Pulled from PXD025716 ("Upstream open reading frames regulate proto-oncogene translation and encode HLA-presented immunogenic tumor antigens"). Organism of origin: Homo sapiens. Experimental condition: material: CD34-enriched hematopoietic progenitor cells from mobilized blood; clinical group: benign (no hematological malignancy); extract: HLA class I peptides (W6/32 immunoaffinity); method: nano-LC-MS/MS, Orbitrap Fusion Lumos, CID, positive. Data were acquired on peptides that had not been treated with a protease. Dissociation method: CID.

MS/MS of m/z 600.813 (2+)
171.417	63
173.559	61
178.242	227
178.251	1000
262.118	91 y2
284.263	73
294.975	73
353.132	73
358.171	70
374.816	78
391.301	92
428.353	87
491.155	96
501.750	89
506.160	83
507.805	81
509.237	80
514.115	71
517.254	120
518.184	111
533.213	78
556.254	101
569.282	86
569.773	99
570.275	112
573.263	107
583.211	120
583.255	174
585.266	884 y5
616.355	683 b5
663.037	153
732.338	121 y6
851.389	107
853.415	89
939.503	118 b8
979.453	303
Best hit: RALQFPPEGW
How sure: probable
Mods: none
Chemical formula: C57H81N15O14
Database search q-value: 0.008
Stretches of unproven order: R1-Q4, P6-E8, G9-W10